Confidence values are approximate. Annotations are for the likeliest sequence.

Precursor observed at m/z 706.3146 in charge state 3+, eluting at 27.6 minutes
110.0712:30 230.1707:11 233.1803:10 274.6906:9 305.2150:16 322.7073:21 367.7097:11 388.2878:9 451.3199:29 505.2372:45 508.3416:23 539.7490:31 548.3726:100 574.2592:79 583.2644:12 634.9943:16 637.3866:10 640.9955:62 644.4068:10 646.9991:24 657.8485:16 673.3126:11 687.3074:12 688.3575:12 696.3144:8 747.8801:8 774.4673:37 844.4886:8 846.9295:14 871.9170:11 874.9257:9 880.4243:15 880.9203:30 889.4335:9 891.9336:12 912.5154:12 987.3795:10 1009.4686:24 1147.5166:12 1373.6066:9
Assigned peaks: y2 2+ 274.6906, intact tag 305.2150, b4 2+ 367.7097, y1 451.3199, b6 2+ 505.2372, b7-H3PO4 2+ 539.7490, y2 548.3726, y4 774.4673, b6 1009.4686
Peptide: (tmtpro)-GRSEC(cam)DS(ph)S(ph)PEPK(tmtpro)
Reliability: near certain
Mods: a TMTpro tag on the N-terminus, carbamidomethylation on C5, phosphorylation on S7, phosphorylation on S8 and a TMTpro tag on K12
Chemical formula: C68[13C]14H137N19[15N]4O35P2S
Theoretical neutral mass: 2115.9194 Da
Precursor mass error: +1.2 ppm
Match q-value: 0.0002
Source protein: Serine/arginine repetitive matrix protein 2 (SRRM2, Q9UQ35)
Protein's organism: Homo sapiens
Residues the ladder does not order: G1-E4, C5-D6, P9-E10

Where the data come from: The sample under study is from Homo sapiens. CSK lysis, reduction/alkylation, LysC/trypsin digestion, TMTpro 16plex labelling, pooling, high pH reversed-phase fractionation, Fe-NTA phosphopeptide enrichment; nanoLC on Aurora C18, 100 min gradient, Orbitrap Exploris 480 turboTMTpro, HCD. Recorded for this sample: strain: HEC-50B; material: cells; time: 12 days culture; extract: phosphopeptides (Fe-NTA enrichment); mixed conditions: wild type and MAPK14 knockout, 2D monolayer and 3D spheroid; fraction: 4. enzyme=trypsin. Tandem mass spectra were obtained on Orbitrap Exploris 480 by means of HCD fragmentation.